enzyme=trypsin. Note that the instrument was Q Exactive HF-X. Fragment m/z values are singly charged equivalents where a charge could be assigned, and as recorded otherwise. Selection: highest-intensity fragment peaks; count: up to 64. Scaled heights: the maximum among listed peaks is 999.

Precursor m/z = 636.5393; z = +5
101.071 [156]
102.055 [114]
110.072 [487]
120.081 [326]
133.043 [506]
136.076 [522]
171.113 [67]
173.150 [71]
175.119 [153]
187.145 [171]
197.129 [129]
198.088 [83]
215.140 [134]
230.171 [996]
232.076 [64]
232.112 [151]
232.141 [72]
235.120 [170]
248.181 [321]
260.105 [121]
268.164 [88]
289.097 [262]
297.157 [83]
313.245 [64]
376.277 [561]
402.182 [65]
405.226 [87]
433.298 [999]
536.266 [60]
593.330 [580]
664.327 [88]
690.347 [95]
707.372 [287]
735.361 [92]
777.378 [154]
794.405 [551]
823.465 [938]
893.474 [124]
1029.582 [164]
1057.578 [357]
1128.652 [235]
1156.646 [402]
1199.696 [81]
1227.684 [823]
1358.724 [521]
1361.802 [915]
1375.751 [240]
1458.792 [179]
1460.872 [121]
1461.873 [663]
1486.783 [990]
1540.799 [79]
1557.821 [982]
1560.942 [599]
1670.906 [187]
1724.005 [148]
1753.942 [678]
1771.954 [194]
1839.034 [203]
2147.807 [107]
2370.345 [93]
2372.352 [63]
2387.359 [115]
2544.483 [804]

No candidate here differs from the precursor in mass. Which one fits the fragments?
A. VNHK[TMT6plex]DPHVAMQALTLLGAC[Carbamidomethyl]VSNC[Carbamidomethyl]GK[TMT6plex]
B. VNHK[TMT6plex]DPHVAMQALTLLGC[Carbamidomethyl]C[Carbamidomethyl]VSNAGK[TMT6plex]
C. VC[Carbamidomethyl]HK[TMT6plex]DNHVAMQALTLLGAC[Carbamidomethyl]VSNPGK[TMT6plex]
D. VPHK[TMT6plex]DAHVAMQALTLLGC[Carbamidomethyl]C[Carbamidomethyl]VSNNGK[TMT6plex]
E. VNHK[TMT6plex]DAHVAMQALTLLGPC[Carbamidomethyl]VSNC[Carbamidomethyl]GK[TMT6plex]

Select A (VNHK[TMT6plex]DPHVAMQALTLLGAC[Carbamidomethyl]VSNC[Carbamidomethyl]GK[TMT6plex]). b and y ions matched to peaks: 15 for A, 11 for B, 3 for C, 3 for D and 7 for E.

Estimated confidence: 0.99
Fragment annotation:
101.07,Q immonium
110.07,H immonium
133.04,C(cam) immonium
171.11,int(VA)
187.15,int(LT-CO)
197.13,int(LT-H2O)
215.14,int(LT)
230.17,intact tag
232.08,int(AC[Carbamidomethyl])
232.11,int(MQ-CO)
235.12,int(PH)
260.11,int(MQ)
289.10,int(GAC[Carbamidomethyl])
376.28,y_1+
402.18,int(AMQA)
405.23,int(PHVA)
433.30,y_2+
536.27,int(PHVAM)
593.33,y_3+
664.33,int(PHVAMQ)
690.35,y_4-NH3+
707.37,y_4+
777.38,y_5-NH3+
794.41,y_5+
823.47,b_5+
893.47,y_6+
1029.58,a_7+
1057.58,b_7+
1128.65,a_8+
1156.65,b_8+
1199.70,a_9+
1227.68,b_9+
1358.72,b_10+
1458.79,a_11+
1486.78,b_11+
1540.80,b_12-NH3+
1557.82,b_12+
1670.91,b_13+
1753.94,b_14-H2O+
1771.95,b_14+